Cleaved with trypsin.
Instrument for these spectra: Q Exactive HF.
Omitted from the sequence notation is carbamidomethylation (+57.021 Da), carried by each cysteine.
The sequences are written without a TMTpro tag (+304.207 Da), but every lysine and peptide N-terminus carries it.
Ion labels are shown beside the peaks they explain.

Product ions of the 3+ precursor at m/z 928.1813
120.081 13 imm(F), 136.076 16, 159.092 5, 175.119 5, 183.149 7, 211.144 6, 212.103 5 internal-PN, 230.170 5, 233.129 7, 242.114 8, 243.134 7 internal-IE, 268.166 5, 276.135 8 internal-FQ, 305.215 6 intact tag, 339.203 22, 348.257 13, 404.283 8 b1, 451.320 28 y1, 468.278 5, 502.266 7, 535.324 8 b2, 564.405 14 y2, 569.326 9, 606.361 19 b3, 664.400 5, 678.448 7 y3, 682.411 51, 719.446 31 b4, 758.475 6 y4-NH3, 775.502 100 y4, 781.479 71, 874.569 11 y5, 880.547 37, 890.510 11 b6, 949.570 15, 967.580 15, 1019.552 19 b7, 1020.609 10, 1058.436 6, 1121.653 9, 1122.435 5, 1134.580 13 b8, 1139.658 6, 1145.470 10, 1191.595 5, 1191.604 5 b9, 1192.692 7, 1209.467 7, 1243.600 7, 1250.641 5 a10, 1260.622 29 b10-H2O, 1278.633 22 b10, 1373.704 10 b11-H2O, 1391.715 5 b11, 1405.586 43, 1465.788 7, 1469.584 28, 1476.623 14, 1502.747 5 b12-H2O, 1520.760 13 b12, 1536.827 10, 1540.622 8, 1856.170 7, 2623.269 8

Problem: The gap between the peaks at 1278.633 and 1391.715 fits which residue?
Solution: The observed gap, 113.082, agrees with the residue mass of leucine or isoleucine (L/I), 113.084.

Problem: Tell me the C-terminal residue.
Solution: It is lysine (K).

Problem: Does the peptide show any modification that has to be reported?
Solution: None to report.

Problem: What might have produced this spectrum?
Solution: VMALGNEDGSIEIFQVPNLK (0.99)

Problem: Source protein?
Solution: Gem-associated protein 5 (Gemin5, D3ZGD0), residues 550 to 569.

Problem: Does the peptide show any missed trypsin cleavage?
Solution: No missed sites.

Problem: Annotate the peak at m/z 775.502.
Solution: Assignment for m/z 775.502: y4, i.e. the last 4 residues (PNLK), charge 1+.